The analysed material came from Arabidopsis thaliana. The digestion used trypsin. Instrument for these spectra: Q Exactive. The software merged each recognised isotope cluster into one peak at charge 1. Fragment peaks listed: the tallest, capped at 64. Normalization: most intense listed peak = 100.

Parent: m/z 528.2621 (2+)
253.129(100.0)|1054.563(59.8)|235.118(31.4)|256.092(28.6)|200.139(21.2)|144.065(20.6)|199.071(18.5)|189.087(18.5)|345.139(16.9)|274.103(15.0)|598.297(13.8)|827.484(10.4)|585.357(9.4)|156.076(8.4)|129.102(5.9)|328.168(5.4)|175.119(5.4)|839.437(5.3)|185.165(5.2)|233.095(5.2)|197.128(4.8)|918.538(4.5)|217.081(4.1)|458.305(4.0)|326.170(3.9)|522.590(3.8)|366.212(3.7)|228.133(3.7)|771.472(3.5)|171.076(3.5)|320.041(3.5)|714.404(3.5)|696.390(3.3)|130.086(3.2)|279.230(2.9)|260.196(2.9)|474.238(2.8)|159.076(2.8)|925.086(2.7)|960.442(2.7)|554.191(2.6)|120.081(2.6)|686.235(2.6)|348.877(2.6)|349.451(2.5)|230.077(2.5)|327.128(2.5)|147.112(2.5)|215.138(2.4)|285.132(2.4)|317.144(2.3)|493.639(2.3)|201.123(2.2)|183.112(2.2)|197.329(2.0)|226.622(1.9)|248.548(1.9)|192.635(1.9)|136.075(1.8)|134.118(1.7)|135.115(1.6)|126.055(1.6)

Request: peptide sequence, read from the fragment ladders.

The precursor's neutral mass is 1054.510 Da, given m/z 528.2621 and charge 2+.

y series (read from the C-terminus; start 19.018, water plus a proton):
y1 156.076: +137.058 = H
y2 253.129: +97.053 = P
y3 366.212: +113.083 = L/I
y5 598.297: +232.085 = a mass that would fit M + T
y(n) 839.437: +241.140 = a mass that would fit L/I + Q
Whole peptide (MH+) minus the last y ion: 216.08 = a mass that would fit C + L/I, or D + T, or E + S

Reading from the N-terminal end, the b series starts at a proton (1.007):
b2 217.081: +216.074 = a mass that would fit C + L/I, or D + T, or E + S
b3 274.103: +57.022 = G
b4 345.139: +71.036 = A

Between the cleavages of b 345.139 and y 598.297, by the precursor mass: 113.09 = L/I

Putting the steps together: <gap 216.074>GAL<gap 232.085>LPH. This is not a full sequence. Any L could be I.

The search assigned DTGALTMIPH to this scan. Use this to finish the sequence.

216.074 = DT (calculated 216.075)
232.085 = TM (calculated 232.088)
Peptide mass: 1054.512 Da (calculated).

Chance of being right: 99%
Labelled peaks:
- y1, 156.076
- int(TG), 159.076
- a2, 189.087
- int(LT-H2O), 197.128
- b2-H2O, 199.071
- int(LT), 215.138
- b2, 217.081
- int(TM), 233.095
- y2-H2O, 235.118
- y2, 253.129
- b3-H2O, 256.092
- b3, 274.103
- a4, 317.144
- b4-H2O, 327.128
- b4, 345.139
- y3, 366.212
- y5, 598.297
- y8, 839.437